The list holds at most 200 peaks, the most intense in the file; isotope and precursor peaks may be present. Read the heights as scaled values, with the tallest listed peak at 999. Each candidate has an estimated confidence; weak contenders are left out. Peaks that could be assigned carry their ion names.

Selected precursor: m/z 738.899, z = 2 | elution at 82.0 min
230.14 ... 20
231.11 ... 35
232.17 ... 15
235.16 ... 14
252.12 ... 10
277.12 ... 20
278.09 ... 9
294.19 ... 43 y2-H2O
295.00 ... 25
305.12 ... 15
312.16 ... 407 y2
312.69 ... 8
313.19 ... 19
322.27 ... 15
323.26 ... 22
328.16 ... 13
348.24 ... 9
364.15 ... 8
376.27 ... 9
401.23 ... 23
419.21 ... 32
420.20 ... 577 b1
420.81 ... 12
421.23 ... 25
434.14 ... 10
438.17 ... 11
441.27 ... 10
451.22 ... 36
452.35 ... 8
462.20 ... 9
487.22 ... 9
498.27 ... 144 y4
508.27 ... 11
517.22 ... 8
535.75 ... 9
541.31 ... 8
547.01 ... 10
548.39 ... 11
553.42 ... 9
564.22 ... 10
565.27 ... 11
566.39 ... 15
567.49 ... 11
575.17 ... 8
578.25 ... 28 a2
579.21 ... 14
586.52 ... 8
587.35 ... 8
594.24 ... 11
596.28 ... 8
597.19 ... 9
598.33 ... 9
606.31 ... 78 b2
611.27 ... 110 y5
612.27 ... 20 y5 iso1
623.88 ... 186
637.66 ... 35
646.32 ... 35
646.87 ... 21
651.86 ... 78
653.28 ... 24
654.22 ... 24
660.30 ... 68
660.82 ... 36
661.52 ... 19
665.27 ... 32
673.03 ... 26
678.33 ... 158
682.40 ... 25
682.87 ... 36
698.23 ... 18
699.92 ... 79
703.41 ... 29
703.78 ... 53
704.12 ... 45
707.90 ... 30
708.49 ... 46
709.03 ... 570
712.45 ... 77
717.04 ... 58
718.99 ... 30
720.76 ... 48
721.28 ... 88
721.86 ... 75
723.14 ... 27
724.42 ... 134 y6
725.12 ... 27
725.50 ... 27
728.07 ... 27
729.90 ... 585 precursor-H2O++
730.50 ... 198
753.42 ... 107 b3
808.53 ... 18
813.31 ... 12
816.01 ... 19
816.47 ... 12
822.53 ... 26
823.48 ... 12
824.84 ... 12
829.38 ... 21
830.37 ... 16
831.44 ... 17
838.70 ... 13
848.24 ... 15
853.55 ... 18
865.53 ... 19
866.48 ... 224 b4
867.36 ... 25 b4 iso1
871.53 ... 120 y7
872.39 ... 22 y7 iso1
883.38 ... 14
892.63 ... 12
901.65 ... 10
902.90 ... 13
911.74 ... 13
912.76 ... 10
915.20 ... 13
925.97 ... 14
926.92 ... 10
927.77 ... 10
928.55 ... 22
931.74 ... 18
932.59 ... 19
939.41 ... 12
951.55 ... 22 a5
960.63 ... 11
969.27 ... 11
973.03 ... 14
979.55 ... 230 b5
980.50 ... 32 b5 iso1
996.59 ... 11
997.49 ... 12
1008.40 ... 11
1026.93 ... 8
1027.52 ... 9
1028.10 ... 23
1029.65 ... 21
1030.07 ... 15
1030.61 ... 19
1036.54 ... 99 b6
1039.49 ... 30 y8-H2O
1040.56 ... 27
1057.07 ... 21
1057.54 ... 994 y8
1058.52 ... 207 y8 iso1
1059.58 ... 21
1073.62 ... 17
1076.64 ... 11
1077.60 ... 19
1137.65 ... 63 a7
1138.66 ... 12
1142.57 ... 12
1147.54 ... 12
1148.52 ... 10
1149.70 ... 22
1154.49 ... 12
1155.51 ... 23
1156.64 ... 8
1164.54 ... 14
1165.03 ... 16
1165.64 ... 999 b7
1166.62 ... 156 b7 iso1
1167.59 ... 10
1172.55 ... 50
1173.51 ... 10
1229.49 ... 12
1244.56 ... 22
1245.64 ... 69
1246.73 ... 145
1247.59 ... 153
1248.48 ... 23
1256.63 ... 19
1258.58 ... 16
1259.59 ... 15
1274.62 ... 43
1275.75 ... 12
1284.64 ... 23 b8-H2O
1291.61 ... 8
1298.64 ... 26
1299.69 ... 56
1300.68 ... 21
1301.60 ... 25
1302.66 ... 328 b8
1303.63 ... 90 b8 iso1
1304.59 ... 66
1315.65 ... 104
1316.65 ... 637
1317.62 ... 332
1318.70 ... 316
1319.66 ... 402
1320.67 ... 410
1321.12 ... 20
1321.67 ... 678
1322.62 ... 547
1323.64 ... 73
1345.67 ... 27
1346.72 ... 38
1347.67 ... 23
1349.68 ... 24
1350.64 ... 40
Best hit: (+304.21)-DWFLLGEHR
Chance of being right: 99%
Lower-ranked matches: n/a
Modifications: a TMTpro tag on the N-terminus
Intensity explained: 41%
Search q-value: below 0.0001
Species: Streptomyces formicae

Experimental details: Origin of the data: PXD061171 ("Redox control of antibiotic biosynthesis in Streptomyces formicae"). Source organism: Streptomyces formicae. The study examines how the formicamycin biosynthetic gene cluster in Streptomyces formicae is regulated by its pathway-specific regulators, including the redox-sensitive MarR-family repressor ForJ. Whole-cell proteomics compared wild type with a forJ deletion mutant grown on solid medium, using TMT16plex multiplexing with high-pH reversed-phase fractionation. Recorded for this sample: material: whole-cell biomass; medium: SFM agar; time: 5 days growth. Digestion of the proteins employed trypsin. The measurements used Orbitrap Eclipse as the mass spectrometer and CID for fragmentation. The fragment scans are low resolution (about ±0.5 m/z).